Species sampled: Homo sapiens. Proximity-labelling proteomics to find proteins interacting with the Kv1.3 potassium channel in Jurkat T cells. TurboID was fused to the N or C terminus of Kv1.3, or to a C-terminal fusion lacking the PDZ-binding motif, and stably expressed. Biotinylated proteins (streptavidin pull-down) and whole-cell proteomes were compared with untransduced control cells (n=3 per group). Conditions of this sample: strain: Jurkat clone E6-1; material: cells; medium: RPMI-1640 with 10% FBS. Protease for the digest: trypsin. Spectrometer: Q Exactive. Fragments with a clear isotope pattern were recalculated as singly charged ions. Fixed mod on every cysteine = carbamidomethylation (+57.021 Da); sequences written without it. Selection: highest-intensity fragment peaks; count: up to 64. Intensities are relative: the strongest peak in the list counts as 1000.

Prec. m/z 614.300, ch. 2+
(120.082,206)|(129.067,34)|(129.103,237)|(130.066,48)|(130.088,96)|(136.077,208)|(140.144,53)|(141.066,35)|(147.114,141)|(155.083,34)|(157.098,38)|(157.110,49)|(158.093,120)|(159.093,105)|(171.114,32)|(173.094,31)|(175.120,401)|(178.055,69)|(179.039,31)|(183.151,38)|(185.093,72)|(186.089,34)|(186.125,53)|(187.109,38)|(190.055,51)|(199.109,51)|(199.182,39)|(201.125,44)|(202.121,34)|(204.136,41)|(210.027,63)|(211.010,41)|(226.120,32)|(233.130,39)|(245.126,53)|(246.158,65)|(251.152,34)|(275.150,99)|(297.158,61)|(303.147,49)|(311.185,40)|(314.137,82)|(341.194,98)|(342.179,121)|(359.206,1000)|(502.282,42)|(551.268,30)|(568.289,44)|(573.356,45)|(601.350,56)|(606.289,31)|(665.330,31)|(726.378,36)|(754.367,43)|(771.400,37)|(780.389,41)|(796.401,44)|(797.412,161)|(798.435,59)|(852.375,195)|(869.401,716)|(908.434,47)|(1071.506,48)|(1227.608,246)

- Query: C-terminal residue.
  The residue is arginine (R).

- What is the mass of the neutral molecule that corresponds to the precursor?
  The m/z less the proton mass (1.00728), all multiplied by 2, is 1226.585 Da.

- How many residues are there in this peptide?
  9 amino acid residues.

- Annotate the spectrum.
  175.120 y1 +R, 359.206 y3 +PS, 908.434 y7, 1071.506 y8 +Y, 568.289 b4, 754.367 b5 +W, 869.401 b6 +D, 157.110 y1-H2O, 158.093 y1-NH3, 245.126 y2-NH3, 341.194 y3-H2O, 342.179 y3-NH3, 303.147 b2-NH3, 551.268 b4-NH3, 852.375 b6-NH3, 726.378 a5, 1227.608 prec, 157.098 int(PS-CO), 185.093 int(PS), 120.082 immonium F, 136.077 immonium Y, 159.093 immonium W

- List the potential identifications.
  1. RYFTWDPSR (99%)